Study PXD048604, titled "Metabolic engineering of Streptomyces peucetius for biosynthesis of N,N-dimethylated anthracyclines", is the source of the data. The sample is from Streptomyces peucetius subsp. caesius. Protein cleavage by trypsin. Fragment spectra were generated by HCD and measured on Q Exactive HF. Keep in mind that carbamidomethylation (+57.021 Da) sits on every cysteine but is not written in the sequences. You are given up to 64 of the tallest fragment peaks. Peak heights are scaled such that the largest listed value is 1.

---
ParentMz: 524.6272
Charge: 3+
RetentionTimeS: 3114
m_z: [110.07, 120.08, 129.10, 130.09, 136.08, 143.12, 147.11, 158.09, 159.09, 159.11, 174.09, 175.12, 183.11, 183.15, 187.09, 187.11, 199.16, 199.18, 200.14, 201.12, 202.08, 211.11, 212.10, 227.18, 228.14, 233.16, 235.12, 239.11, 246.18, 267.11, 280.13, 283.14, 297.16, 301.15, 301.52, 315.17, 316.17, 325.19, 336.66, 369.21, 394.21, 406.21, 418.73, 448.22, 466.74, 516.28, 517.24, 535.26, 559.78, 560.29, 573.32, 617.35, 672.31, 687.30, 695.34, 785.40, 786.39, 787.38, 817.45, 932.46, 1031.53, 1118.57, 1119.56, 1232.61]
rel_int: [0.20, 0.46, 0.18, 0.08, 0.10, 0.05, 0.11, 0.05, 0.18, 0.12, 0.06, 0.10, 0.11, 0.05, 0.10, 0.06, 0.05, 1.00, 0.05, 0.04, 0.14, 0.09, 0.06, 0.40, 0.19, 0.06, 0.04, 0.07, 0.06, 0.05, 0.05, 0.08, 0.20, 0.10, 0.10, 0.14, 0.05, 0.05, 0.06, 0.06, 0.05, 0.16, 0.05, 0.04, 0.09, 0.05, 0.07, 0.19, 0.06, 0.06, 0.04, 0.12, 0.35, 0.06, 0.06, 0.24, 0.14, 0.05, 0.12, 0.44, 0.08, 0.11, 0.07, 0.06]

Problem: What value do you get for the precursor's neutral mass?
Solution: That works out to 1570.860 Da: (m/z − 1.00728) × 3.

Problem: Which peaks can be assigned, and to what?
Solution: y1 +K 147.11 | y2 +V 246.18 | y3 +C 406.21 | y4 +E 535.26 | y5 +H 672.31 | y5 2+ 336.66 | y6 +L 785.40 | y7 +F 932.46 | y7 2+ 466.74 | y8 +V 1031.53 | y9 +S 1118.57 | y9 2+ 559.78 | y10 +N 1232.61 | b2 +IL 227.18 | y1-H2O 129.10 | y1-NH3 130.09 | y4-H2O 517.24 | a2 199.18 | internal-SV-CO 159.11 | internal-NS-CO 174.09 | internal-SV 187.11 | internal-LN-CO 200.14 | internal-NS 202.08 | internal-LN 228.14 | internal-HE-CO 239.11 | internal-HE 267.11 | internal-NSV-H2O 283.14 | internal-LNS-H2O 297.16 | internal-NSV 301.15 | internal-LNS 315.17 | internal-NSVF 448.22 | imm. H 110.07 | imm. F 120.08

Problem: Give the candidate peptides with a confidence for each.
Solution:
  ILLNSVFLHECVK: very strong, 99%

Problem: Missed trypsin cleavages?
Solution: No missed cleavages.